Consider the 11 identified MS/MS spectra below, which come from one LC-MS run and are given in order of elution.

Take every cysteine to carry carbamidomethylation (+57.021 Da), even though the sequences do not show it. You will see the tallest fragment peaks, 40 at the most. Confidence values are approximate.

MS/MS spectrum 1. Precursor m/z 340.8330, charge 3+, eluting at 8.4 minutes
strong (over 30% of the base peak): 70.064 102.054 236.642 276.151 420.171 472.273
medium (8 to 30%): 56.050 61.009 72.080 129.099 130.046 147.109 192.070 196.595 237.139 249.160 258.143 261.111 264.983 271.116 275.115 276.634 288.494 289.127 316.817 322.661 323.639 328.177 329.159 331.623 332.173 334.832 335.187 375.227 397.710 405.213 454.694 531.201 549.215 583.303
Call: KCMEPVEK (95%)
Calculated mass: 1019.4780 Da; Residues whose order the peaks leave open: K1-M3, E7-K8
Peaks accounted for:
70.064: P immonium
72.080: V immonium
102.054: E immonium
236.642: y4²⁺
258.143: y2-H2O
275.115: b4²⁺
276.151: y2
323.639: b5²⁺
334.832: prec-H2O³⁺
375.227: y3
420.171: b3
472.273: y4
531.201: b4-H2O
549.215: b4
583.303: y5-H2O

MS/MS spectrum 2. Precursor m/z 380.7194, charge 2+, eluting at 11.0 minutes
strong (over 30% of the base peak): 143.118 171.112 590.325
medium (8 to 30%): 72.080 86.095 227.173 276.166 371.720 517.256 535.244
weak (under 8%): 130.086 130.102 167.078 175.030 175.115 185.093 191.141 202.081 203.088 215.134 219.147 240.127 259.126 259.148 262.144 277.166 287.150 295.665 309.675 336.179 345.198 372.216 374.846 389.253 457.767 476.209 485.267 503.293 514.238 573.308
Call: AVSNLTR (99%)
Calculated mass: 759.4239 Da; Protein: Dihydrolipoyl dehydrogenase (L484_026150, W9R882); Residues whose order the peaks leave open: none
Peaks accounted for:
72.080: V immonium
86.095: L/I immonium
143.118: a2
171.112: b2
175.115: y1
202.081: int. SN
276.166: y2
287.150: y5-NH3²⁺
295.665: y5²⁺
345.198: y6²⁺
371.720: prec-H2O²⁺
389.253: y3
485.267: b5
503.293: y4
573.308: y5-NH3
590.325: y5

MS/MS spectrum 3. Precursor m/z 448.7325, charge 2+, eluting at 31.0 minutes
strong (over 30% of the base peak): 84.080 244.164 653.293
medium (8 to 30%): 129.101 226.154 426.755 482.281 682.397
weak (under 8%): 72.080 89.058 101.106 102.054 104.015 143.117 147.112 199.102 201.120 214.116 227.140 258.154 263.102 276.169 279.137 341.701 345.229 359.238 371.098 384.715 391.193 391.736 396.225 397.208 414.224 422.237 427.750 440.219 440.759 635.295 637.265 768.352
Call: KFDFDPK (98%)
Calculated mass: 895.4440 Da; Protein: Patellin-3 (L484_008304, W9RNQ0); Residues whose order the peaks leave open: F4-D5
Peaks accounted for:
84.080: K-NH3 immonium
101.106: a1
129.101: y1-H2O
147.112: y1
226.154: y2-H2O
227.140: y2-NH3
244.164: y2
263.102: int. FD
276.169: b2
391.193: b3
440.219: prec-NH3²⁺
653.293: b5
768.352: y6

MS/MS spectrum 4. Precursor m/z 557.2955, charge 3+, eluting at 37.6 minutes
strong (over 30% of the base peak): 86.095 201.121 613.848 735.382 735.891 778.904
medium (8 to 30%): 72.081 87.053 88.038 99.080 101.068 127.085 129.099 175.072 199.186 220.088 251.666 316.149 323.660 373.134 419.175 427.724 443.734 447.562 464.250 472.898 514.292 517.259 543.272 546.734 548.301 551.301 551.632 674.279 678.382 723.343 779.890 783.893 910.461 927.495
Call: LSDQSLVGNNEPLKR (90%)
Calculated mass: 1668.8795 Da; Protein: Apoptotic chromatin condensation inducer in the nucleus (L484_020120, W9RB93); Residues whose order the peaks leave open: S5-V7, G8-R15
Peaks accounted for:
72.081: V immonium
86.095: L/I immonium
87.053: N immonium
88.038: D immonium
201.121: b2
316.149: b3
464.250: y8²⁺
551.301: prec-H2O³⁺
551.632: prec-NH3³⁺
613.848: y11²⁺
735.382: y13²⁺
778.904: y14²⁺
910.461: y8-NH3
927.495: y8

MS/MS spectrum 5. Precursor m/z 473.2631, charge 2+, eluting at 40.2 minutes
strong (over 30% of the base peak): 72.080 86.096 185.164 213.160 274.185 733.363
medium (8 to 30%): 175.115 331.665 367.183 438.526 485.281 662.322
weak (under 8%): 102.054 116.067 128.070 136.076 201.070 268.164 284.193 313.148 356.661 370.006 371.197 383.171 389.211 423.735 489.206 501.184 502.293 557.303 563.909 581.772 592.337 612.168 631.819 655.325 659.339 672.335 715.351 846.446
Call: VIACLDVR (99%)
Calculated mass: 944.5113 Da; Protein: Imidazole glycerol phosphate synthase hisHF (L484_008077, W9R2X5); Residues whose order the peaks leave open: none
Peaks accounted for:
72.080: V immonium
86.096: L/I immonium
175.115: y1
185.164: a2
213.160: b2
274.185: y2
284.193: b3
331.665: y5²⁺
367.183: y6²⁺
371.197: y3-H2O
389.211: y3
502.293: y4
557.303: b5
662.322: y5
672.335: b6
715.351: y6-H2O
733.363: y6
846.446: y7

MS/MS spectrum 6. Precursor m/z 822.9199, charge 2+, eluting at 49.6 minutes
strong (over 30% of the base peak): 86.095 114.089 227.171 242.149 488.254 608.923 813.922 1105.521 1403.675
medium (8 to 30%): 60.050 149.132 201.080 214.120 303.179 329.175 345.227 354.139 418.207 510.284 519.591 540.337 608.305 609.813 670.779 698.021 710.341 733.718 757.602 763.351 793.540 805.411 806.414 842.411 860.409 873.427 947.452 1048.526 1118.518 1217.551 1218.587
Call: IQSVSQEAYEIYSK (90%)
Calculated mass: 1643.8043 Da; Protein: Protein FATTY ACID EXPORT 3 (L484_012021, W9QS60); Residues whose order the peaks leave open: I1-Q2, S5-E7, A8-E10, I11-K14
Peaks accounted for:
86.095: L/I immonium
242.149: b2
329.175: b3
510.284: y4
873.427: y7
1118.518: b10-NH3
1217.551: y10
1403.675: y12

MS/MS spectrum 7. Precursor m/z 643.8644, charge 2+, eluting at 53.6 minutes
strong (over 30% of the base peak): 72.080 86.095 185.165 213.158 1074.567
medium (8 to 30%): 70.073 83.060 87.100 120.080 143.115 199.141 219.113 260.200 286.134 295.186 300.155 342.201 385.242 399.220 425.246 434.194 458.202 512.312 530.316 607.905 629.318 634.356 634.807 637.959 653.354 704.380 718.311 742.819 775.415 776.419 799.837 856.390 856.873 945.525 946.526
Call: VIEGIASVELEK (90%)
Calculated mass: 1285.7129 Da; Protein: Uncharacterized protein (L484_003497, W9SEN2); Residues whose order the peaks leave open: V1-I2, S7-K12
Peaks accounted for:
72.080: V immonium
86.095: L/I immonium
87.100: L/I immonium M+1
185.165: a2
213.158: b2
300.155: int. IEG
342.201: b3
399.220: b4
512.312: b5
704.380: y6
775.415: y7
945.525: y9
946.526: y9 M+1
1074.567: y10

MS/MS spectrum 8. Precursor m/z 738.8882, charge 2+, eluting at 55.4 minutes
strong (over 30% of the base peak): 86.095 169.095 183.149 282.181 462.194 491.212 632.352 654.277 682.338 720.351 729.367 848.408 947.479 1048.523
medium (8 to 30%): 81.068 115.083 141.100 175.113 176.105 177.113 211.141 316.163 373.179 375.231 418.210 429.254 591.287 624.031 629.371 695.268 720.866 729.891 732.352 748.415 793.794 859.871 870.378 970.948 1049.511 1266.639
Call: LPAFTVQESESIR (95%); or IPAFTVQESESIR (5%)
Calculated mass: 1475.7620 Da; Residues whose order the peaks leave open: E8-E10, S11-R13
Peaks accounted for, assuming the first:
86.095: L/I immonium
169.095: int. PA
183.149: a2
211.141: b2
282.181: b3
316.163: int. PAF
375.231: y3
429.254: b4
629.371: b6
682.338: y12²⁺
720.351: y6
729.891: prec-H2O²⁺
848.408: y7
947.479: y8
1048.523: y9
1266.639: y11

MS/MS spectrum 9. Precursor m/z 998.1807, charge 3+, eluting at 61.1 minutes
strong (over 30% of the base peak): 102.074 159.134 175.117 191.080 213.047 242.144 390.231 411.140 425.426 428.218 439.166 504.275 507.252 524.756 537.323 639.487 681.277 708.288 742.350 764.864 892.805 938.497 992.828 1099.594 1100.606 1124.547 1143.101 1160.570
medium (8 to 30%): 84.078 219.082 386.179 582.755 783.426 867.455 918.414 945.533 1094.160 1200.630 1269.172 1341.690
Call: SMTHHNVGALVVVNSEEDKSIAGIVTER (90%)
Calculated mass: 2991.5084 Da; Protein: CBS domain-containing protein CBSX3 (L484_022685, W9R5S5); Residues whose order the peaks leave open: S1-M2, T3-N6, V7-L10, V11-D18, S20-I21, A22-I24, V25-E27
Peaks accounted for:
175.117: y1
219.082: b2
504.275: y4
524.756: b10²⁺
537.323: y10²⁺
708.288: b6
945.533: y9
1124.547: b21²⁺
1143.101: y22²⁺

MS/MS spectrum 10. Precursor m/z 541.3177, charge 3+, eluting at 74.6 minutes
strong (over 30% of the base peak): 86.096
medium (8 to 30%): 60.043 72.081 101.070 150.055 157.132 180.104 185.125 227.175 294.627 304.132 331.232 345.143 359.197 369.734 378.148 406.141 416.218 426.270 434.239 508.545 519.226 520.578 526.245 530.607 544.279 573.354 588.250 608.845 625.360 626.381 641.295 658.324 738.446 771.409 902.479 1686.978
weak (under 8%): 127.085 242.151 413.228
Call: ALAAVQALLLNQGPSR (99%)
Calculated mass: 1620.9311 Da; Residues whose order the peaks leave open: A1-L2, A3-V5, Q6-A7, P14-R16
Peaks accounted for:
60.043: S immonium
72.081: V immonium
86.096: L/I immonium
101.070: Q immonium
157.132: a2
180.104: y3²⁺
185.125: b2
227.175: int. LL
359.197: y3
416.218: y4
426.270: b5
434.239: y8-NH3²⁺
544.279: y5
625.360: b7
641.295: y6-NH3
658.324: y6
738.446: b8
771.409: y7

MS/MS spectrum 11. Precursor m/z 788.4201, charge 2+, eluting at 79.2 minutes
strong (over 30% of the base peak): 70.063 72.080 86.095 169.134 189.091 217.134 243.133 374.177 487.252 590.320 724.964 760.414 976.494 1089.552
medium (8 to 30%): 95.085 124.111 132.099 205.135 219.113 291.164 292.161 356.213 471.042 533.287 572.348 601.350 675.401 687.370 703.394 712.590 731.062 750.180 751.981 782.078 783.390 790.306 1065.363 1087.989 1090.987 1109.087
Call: LMELLSEGLGLESGK (98%)
Calculated mass: 1574.8226 Da; Protein: 1-aminocyclopropane-1-carboxylate oxidase-1-like protein (L484_019158, W9RGR3); Residues whose order the peaks leave open: L1-E3, L11-E12, S13-K15
Peaks accounted for:
86.095: L/I immonium
217.134: a2
291.164: y3
356.213: int. ELL
374.177: b3
487.252: b4
533.287: y5
590.320: y6
687.370: b6
703.394: y7
760.414: y8
976.494: y10
1089.552: y11

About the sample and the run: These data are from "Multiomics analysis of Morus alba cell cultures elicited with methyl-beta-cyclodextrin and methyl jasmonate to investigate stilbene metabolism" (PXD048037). The biological material was derived from Morus alba. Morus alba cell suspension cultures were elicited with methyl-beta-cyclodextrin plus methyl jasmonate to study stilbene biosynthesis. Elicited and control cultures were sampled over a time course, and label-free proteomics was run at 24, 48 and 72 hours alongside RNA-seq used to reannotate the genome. Experimental condition: material: suspension culture cells; extract: total protein, phenol extraction, tryptic digest. Enzyme: trypsin. For these measurements the instrument was 6550 iFunnel Q-TOF LC/MS and fragmentation was done by CID.